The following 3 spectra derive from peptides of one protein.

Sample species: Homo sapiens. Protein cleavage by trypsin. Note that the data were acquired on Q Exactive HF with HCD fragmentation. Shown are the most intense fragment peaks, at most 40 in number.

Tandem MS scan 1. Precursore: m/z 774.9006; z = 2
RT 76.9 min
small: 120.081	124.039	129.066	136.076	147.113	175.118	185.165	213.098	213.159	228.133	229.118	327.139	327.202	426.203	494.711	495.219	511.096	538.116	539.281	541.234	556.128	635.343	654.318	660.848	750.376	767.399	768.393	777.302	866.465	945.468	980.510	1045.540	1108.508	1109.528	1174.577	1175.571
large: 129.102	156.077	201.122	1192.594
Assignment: DIKPDNVLLDVNGH - 0.99
Annotated peaks: [(156.077, "y1"), (185.165, "internal-VL-CO"), (201.122, "a2"), (213.098, "y2"), (213.159, "internal-VL"), (229.118, "b2"), (327.139, "y3"), (327.202, "internal-NVL"), (426.203, "y4"), (539.281, "internal-PDNVL"), (541.234, "y5"), (654.318, "y6"), (660.848, "y12²⁺"), (750.376, "y7-NH3"), (767.399, "y7"), (866.465, "y8"), (980.510, "y9"), (1174.577, "y11-H2O"), (1175.571, "y11-NH3"), (1192.594, "y11")]

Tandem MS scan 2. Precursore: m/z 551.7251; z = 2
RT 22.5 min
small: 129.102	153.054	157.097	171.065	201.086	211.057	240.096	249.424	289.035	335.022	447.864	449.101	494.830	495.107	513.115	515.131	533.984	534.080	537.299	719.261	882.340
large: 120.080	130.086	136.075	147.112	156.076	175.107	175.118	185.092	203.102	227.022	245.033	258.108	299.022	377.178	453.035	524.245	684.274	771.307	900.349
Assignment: TTESC[Carbamidomethyl]FSDR - 0.99
Annotated peaks: [(120.080, "immonium F"), (175.107, "a2"), (175.118, "y1"), (185.092, "b2-H2O"), (203.102, "b2"), (377.178, "y3"), (524.245, "y4"), (684.274, "y5"), (771.307, "y6"), (882.340, "y7-H2O"), (900.349, "y7")]

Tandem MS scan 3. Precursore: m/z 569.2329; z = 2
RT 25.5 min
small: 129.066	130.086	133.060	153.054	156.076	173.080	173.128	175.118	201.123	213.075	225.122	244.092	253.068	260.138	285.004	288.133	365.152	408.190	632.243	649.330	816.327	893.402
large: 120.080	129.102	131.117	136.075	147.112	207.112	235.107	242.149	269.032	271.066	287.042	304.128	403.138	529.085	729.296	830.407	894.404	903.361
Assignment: SFSSPTQC[Carbamidomethyl]SH - 0.99
Annotated peaks: [(120.080, "immonium F"), (156.076, "y1"), (207.112, "a2"), (235.107, "b2"), (304.128, "b3-H2O"), (365.152, "y6²⁺"), (403.138, "y3"), (632.243, "y5"), (729.296, "y6"), (816.327, "y7"), (903.361, "y8")]

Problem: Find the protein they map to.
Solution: Serine/threonine-protein kinase MRCK beta (CDC42BPB, Q9Y5S2).